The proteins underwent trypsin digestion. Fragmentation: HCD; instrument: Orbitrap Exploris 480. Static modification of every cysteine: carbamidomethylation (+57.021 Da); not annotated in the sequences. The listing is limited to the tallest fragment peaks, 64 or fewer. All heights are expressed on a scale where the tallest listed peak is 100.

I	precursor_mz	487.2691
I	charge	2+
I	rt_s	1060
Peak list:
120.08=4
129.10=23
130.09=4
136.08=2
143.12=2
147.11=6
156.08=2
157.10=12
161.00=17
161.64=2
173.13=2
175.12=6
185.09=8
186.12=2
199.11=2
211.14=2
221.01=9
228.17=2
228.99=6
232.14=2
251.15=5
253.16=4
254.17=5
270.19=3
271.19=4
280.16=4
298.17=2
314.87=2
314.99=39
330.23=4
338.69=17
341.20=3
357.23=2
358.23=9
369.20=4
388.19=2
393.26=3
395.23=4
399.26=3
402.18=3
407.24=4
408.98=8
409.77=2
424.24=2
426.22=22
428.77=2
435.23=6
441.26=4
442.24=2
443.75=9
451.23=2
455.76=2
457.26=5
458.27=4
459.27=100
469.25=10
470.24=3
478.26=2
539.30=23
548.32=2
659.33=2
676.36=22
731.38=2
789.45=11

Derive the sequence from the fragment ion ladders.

With a charge of 2+, the precursor at m/z 487.2691 amounts to 972.524 Da as a neutral molecule.

The y series goes from the C-terminus, and its starting value is water plus a proton (19.018):
y1 175.12: +156.10 = R
y2 232.14: +57.02 = G
y3 369.20: +137.06 = H
y4 426.22: +57.02 = G
y5 539.30: +113.08 = L/I
y6 676.36: +137.06 = H
y7 789.45: +113.09 = L/I
From the final y ion to the full peptide (MH+): 184.08 = perhaps P + S (order unknown)

b series, read from the N-terminus, starting from a proton (1.007):
b2 185.09: +184.08 = perhaps P + S (order unknown)
b3 298.17: +113.08 = L/I
b4 435.23: +137.06 = H
b5 548.32: +113.09 = L/I

What the steps support is [184.08]LHLGHGR; they leave the rest open. Any L could be I.

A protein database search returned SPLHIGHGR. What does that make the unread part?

SP weighs 184.085, for the gap of 184.08.
The whole peptide comes to 972.525 Da, against 972.524 measured.

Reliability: 99%
Ions assigned:
  175.12 y(1)
  232.14 y(2)
  369.20 y(3)
  426.22 y(4)
  539.30 y(5)
  676.36 y(6)
  338.69 y(6)++
  789.45 y(7)
  395.23 y(7)++
  443.75 y(8)++
  185.09 b(2)
  298.17 b(3)
  435.23 b(4)
  548.32 b(5)
  659.33 y(6)-NH3
  280.16 b(3)-H2O
  157.10 a(2)
  407.24 a(4)
  478.26 prec-H2O++